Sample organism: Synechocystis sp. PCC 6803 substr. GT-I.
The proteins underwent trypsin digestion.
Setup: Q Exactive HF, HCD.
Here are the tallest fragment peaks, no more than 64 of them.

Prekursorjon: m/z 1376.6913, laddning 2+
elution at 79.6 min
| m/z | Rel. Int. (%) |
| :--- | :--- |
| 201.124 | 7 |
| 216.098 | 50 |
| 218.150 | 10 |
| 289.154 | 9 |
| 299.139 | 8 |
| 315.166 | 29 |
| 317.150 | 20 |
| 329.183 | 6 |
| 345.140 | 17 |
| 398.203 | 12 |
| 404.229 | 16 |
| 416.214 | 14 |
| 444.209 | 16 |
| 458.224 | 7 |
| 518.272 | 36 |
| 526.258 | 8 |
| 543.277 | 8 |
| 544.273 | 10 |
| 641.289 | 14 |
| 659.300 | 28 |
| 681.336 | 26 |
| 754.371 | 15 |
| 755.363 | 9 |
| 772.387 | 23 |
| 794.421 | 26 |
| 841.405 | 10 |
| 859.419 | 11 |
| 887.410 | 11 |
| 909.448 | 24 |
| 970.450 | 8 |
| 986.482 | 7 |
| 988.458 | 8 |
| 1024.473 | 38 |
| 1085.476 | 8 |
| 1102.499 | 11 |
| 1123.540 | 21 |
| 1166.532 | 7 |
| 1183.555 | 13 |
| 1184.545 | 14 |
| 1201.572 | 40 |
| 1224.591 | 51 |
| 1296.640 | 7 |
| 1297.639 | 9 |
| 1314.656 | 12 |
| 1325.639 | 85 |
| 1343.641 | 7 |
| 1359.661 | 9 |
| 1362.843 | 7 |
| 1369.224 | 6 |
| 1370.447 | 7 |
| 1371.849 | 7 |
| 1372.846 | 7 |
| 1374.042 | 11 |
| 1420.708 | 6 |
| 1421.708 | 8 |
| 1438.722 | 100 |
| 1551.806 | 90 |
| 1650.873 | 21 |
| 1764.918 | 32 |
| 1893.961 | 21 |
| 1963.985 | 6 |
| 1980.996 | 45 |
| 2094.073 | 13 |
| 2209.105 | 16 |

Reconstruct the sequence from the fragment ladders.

The precursor at m/z 1376.6913, charge 2+, has a neutral mass of 2751.368 Da.

Reading from the C-terminal end, the y series starts at water plus a proton (19.018):
y2 218.150: +199.132 = perhaps A + K (order unknown)
y3 404.229: +186.079 = W
y4 518.272: +114.043 = N
y5 681.336: +163.064 = Y
y6 794.421: +113.085 = L/I
y7 909.448: +115.027 = D
y8 1024.473: +115.025 = D
y9 1123.540: +99.067 = V
y10 1224.591: +101.051 = T
y11 1325.639: +101.048 = T
y12 1438.722: +113.083 = L/I
y13 1551.806: +113.084 = L/I
y14 1650.873: +99.067 = V
y15 1764.918: +114.045 = N
y16 1893.961: +129.043 = E
y17 1980.996: +87.035 = S
y18 2094.073: +113.077 = L/I
y19 2209.105: +115.032 = D
From the final y ion to the whole peptide (MH+): 543.27 = a gap of unknown composition

Starting from a proton (1.007), the b series reads from the N-terminus:
b2 216.098: +215.091 = perhaps N + T, or Q + S (order unknown)
b3 315.166: +99.068 = V
b4 416.214: +101.048 = T
b5 544.273: +128.059 = Q
b6 659.300: +115.027 = D
b7 772.387: +113.087 = L/I
b8 859.419: +87.032 = S
b9 988.458: +129.039 = E
b10 1102.499: +114.041 = N
b11 1201.572: +99.073 = V
b12 1314.656: +113.084 = L/I

Combined: <215.091>VTQDLSENVLLTTVDDLYNW<199.132>. These steps give only the mass of each gap. Mass does not tell L from I, so L stands for either.

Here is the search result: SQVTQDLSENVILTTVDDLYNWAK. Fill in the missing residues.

The gap of 215.091 is SQ, calculated 215.091.
The gap of 199.132 is AK, calculated 199.132.
Peptide mass: 2751.360 Da (calculated).

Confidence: very high, 99%
Interpreted peaks:
- 201.124: y2-NH3
- 216.098: b2
- 218.150: y2
- 315.166: b3
- 329.183: internal QVT
- 345.140: internal TQD
- 398.203: b4-H2O
- 404.229: y3
- 416.214: b4
- 444.209: internal VTQD
- 458.224: internal TQDL
- 518.272: y4
- 526.258: b5-H2O
- 544.273: b5
- 641.289: b6-H2O
- 659.300: b6
- 681.336: y5
- 754.371: b7-H2O
- 755.363: b7-NH3
- 772.387: b7
- 794.421: y6
- 841.405: b8-H2O
- 859.419: b8
- 909.448: y7
- 970.450: b9-H2O
- 988.458: b9
- 1024.473: y8
- 1085.476: b10-NH3
- 1102.499: b10
- 1123.540: y9
- 1183.555: b11-H2O
- 1184.545: b11-NH3
- 1201.572: b11
- 1224.591: y10
- 1296.640: b12-H2O
- 1297.639: b12-NH3
- 1314.656: b12
- 1325.639: y11
- 1420.708: y12-H2O
- 1421.708: y12-NH3
- 1438.722: y12
- 1551.806: y13
- 1650.873: y14
- 1764.918: y15
- 1893.961: y16
- 1980.996: y17
- 2094.073: y18
- 2209.105: y19